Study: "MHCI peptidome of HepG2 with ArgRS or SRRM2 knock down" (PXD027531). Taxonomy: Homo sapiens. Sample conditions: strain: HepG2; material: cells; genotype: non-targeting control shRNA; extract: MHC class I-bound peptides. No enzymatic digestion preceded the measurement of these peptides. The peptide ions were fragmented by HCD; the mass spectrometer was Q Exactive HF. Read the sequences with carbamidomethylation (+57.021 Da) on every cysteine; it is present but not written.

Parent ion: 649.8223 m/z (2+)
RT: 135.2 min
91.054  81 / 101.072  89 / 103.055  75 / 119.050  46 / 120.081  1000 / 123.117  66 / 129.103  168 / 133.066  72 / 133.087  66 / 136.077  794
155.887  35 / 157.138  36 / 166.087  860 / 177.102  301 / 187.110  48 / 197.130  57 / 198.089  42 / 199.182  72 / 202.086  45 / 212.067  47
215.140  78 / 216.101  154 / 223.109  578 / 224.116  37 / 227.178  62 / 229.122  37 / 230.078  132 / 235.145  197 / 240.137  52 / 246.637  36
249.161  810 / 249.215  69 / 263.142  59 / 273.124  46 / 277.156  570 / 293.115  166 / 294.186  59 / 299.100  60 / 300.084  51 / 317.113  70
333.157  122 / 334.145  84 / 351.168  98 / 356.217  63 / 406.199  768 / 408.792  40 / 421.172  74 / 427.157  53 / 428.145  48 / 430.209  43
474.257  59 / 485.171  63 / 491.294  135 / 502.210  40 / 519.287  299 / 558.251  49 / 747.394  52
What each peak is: immonium F 120.081; y1 166.087; a2 249.161; immonium Y 136.077; b3 406.199; y2 223.109; b2 277.156; b4 519.287; int(YE) 293.115; int(SQ) 216.101; int(DN) 230.078; y3-H2O 333.157; y3 351.168; immonium Q 101.072; y3-NH3 334.145; y4-NH3 421.172; int(II-CO) 199.182; int(DNS) 317.113; int(EII) 356.217; int(II) 227.178; int(DNS-H2O) 299.100; b6 747.394; int(SQ-H2O) 198.089; int(ID) 229.122
Proposed peptide: IYEIIDNSQGF
Probability correct: 99%
Not ruled out: none found
Calculated mass: 1297.6190 Da
Explained intensity: 75%
Bonds covered: 7 of 10
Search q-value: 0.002
Source protein: Phosphoserine aminotransferase (PSAT1, Q9Y617)
Order not fixed by the main ion series: I1-Y2, I5-D6, N7-S8